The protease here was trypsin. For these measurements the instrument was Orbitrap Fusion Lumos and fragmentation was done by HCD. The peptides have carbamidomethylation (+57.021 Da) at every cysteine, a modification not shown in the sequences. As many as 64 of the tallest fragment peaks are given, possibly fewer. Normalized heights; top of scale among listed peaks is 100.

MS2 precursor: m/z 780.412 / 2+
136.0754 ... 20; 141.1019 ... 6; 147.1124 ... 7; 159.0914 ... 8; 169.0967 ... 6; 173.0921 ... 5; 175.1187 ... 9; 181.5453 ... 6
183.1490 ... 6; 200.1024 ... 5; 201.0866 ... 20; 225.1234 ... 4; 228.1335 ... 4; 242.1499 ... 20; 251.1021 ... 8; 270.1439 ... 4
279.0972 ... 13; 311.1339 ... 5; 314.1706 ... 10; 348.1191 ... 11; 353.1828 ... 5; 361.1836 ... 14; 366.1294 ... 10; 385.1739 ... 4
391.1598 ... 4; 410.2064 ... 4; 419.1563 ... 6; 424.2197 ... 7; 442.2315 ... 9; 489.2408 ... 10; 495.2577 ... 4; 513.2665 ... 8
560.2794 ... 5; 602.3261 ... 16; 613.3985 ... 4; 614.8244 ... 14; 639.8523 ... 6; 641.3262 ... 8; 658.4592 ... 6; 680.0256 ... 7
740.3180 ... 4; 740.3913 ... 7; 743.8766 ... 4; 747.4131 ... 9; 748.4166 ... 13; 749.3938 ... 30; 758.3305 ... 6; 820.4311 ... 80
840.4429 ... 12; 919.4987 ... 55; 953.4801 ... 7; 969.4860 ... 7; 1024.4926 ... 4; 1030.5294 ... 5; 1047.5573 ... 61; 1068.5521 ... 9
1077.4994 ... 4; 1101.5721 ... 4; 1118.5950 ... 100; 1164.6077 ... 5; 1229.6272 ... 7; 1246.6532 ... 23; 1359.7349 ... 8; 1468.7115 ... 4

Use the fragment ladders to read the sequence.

The precursor ion (m/z 780.412, charge 2+) has a neutral mass of 1558.809 Da.

From the C-terminus, the y series, with water plus one proton (19.018) as its origin:
y1 175.1187: +156.1009 = R
y ion 361.1836: +186.0649 = a mass that would fit W, or A + D, or E + G
y ion 489.2408: +128.0572 = Q
y ion 602.3261: +113.0853 = L/I
y ion 749.3938: +147.0677 = F
y ion 820.4311: +71.0373 = A
y ion 919.4987: +99.0676 = V
y ion 1047.5573: +128.0586 = Q
y ion 1118.5950: +71.0377 = A
y ion 1246.6532: +128.0582 = Q
y ion 1359.7349: +113.0817 = L/I
From the end of the y ladder to the whole peptide (MH+): 200.08 = a mass that would fit A + E

b ladder, starting at 1.007 for a proton, read from the N-terminus:
b2 201.0866: +200.0793 = a mass that would fit A + E
b3 314.1706: +113.0840 = L/I
b4 442.2315: +128.0609 = Q
b5 513.2665: +71.0350 = A
b6 641.3262: +128.0597 = Q
b7 740.3913: +99.0651 = V

So far the sequence reads <200.0793>LQAQVAFLQ<186.0649>R, with masses in place of the unread parts. Any L could be I.

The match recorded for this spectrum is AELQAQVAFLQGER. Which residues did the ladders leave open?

- AE: calculated 200.080, observed 200.0793
- GE: calculated 186.064, observed 186.0649
Calculated mass 1558.810 Da; observed 1558.809 Da.

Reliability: confident
Interpreted peaks: y1 (175.1187); y3 (361.1836); y4 (489.2408); y5 (602.3261); y6 (749.3938); y7 (820.4311); y8 (919.4987); y9 (1047.5573); y10 (1118.5950); y11 (1246.6532); y12 (1359.7349); b2 (201.0866); b3 (314.1706); b4 (442.2315); b5 (513.2665); b6 (641.3262); b7 (740.3913); y9-NH3 (1030.5294); y10-NH3 (1101.5721); y11-NH3 (1229.6272); y11-H2O^2 (614.8244); b4-H2O (424.2197); b5-H2O (495.2577); a2 (173.0921); int QA (200.1024); int QV (228.1335); int LQ (242.1499)